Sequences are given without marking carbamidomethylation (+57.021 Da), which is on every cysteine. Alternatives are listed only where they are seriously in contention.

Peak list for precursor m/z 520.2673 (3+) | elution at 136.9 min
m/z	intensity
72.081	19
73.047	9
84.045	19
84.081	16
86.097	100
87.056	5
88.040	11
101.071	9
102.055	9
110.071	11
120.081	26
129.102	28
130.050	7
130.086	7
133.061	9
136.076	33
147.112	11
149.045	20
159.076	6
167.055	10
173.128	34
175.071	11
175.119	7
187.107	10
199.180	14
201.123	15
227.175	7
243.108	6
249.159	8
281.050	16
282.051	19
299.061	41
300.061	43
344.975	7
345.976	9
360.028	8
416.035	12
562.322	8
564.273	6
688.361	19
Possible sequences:
  LLECNQLGENQIK - fairly confident, 90%
Modifications: only the fixed ones
Theoretical neutral mass: 1557.7821 Da
Intensity explained: 37%
Bond coverage: 3 of 12
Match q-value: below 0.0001
Measured neutral mass: 1557.780 Da
Annotation: 147.11 y(1) +K, 688.36 y(6), 227.18 b(2) +LL, 129.10 y(1)-18, 130.09 y(1)-17, 199.18 a(2), 84.05 imm(E-18), 84.08 imm(K-17), 86.10 imm(L/I), 87.06 imm(N), 101.07 imm(Q), 102.06 imm(E)

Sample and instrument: The sample analysed here came from Trichoplax sp. H2. The sample: material: whole animals. Protein digestion was performed with trypsin. Tandem mass spectra were obtained on Q Exactive by means of HCD fragmentation.